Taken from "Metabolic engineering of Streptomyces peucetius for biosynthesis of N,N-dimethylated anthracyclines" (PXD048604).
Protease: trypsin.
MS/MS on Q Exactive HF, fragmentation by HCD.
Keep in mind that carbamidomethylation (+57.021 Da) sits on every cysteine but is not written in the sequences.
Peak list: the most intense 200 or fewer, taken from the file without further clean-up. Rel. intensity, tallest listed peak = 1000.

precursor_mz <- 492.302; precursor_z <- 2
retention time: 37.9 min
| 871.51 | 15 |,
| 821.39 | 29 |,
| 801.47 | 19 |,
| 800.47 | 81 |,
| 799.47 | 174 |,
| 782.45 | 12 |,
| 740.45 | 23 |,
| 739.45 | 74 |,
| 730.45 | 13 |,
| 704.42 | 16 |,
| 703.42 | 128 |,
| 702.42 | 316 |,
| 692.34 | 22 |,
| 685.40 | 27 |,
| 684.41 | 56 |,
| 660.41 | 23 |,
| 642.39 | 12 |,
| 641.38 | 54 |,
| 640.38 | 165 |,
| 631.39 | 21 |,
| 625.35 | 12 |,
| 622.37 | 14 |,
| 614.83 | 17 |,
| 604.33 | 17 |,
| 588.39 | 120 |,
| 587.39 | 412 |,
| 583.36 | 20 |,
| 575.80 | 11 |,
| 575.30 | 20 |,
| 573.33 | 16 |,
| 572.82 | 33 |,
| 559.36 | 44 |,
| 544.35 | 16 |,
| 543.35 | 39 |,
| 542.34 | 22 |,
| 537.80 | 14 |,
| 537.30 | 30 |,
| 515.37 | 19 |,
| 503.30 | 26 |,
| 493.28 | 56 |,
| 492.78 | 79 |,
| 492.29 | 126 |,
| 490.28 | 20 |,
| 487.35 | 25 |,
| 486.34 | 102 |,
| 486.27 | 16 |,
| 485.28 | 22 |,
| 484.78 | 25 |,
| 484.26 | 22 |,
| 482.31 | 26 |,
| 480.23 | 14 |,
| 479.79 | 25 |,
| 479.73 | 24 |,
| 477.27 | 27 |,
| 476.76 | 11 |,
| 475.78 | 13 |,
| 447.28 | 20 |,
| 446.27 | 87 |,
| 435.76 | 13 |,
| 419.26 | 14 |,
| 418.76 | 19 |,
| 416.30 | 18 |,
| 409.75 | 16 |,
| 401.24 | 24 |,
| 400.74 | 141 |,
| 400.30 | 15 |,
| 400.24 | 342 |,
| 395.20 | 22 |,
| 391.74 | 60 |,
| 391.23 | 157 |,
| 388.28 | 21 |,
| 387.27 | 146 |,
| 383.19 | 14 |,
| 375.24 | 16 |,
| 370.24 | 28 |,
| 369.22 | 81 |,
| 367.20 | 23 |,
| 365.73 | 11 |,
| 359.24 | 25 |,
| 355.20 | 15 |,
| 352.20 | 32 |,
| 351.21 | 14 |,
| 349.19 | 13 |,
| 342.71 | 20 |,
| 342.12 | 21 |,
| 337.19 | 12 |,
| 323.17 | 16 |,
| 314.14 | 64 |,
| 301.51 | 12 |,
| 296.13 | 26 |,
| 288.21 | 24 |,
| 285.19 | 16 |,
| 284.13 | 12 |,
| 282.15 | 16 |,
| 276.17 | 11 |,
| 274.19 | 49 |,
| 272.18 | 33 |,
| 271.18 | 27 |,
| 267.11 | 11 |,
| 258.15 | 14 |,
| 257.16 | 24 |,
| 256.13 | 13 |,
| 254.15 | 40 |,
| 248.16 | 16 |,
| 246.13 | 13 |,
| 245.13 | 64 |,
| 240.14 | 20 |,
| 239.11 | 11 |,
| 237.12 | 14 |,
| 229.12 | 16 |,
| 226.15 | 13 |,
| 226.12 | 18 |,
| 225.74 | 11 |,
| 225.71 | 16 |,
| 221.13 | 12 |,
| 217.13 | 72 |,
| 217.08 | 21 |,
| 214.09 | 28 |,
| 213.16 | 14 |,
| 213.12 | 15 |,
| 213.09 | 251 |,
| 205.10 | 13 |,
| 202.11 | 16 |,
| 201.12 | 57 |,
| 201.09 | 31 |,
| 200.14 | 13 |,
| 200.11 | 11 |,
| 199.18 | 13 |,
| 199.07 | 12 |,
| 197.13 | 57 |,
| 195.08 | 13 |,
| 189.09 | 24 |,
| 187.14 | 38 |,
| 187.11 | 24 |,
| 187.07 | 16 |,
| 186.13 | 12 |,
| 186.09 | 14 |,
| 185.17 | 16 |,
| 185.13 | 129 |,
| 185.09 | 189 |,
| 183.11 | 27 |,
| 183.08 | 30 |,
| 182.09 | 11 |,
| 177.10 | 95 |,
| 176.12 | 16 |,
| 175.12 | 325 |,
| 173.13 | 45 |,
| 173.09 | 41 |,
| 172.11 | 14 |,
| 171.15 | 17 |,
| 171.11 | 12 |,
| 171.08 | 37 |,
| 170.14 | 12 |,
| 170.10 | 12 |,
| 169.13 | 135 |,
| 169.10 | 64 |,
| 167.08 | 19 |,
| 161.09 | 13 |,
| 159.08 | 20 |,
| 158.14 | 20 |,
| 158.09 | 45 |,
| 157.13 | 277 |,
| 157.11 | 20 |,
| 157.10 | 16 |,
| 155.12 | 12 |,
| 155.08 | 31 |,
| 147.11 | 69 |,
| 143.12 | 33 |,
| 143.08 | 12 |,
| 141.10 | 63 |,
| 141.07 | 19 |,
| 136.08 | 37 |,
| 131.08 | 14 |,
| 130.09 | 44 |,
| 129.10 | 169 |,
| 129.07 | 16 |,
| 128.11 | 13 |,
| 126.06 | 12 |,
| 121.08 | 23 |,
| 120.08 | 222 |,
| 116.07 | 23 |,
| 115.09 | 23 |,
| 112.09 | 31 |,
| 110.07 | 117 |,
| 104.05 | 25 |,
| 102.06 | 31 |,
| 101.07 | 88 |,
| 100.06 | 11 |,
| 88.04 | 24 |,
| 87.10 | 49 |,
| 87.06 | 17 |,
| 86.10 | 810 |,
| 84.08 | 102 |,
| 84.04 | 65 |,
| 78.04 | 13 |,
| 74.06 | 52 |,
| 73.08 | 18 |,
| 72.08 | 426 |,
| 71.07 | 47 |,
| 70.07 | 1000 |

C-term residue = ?
R, arginine.

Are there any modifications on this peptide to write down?
No reportable modification.

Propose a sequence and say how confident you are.
LAPDTVLVR (confidence 90%)

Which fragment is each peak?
{"70.07": "imm. P", "71.07": "imm. P+i", "72.08": "imm. V", "73.08": "imm. V+i", "74.06": "imm. T", "86.10": "imm. L/I", "87.10": "imm. L/I+i", "88.04": "imm. D", "112.09": "imm. R-NH3", "141.10": "int(AP-CO)", "157.11": "y1-H2O", "157.13": "a2", "158.09": "y1-NH3", "158.14": "a2+i", "169.10": "int(AP)", "170.10": "int(AP)+i", "173.13": "int(TV-CO)", "175.12": "y1", "176.12": "y1+i", "183.11": "int(TV-H2O)", "185.09": "int(PD-CO)", "185.13": "b2", "185.17": "int(VL-CO)", "186.09": "int(PD-CO)+i", "189.09": "int(DT-CO)", "199.07": "int(DT-H2O)", "201.12": "int(TV)", "213.09": "int(PD)", "213.16": "int(VL)", "214.09": "int(PD)+i", "217.08": "int(DT)", "257.16": "y2-NH3", "274.19": "y2", "284.13": "int(APD)", "285.19": "y5-H2O²⁺", "296.13": "int(PDT-H2O)", "314.14": "int(PDT)", "342.71": "y6-H2O²⁺", "387.27": "y3", "388.28": "y3+i", "391.23": "y7-H2O²⁺", "391.74": "y7-H2O²⁺+i", "400.24": "y7²⁺", "400.74": "y7²⁺+i", "401.24": "y7²⁺+2i", "435.76": "y8²⁺", "486.34": "y4", "487.35": "y4+i", "587.39": "y5", "588.39": "y5+i", "625.35": "int(PDTVLV)", "684.41": "y6-H2O", "685.40": "y6-H2O+i", "702.42": "y6", "703.42": "y6+i", "704.42": "y6+2i", "782.45": "y7-NH3", "799.47": "y7", "800.47": "y7+i", "801.47": "y7+2i"}

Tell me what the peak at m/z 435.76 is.
Assignment for m/z 435.76: y8²⁺, i.e. the last 8 residues (APDTVLVR), charge 2+.

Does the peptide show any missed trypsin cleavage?
None were missed.

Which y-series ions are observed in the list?
y1, y2, y3, y4, y5, y6, y7 and y8.

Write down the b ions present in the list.
b2.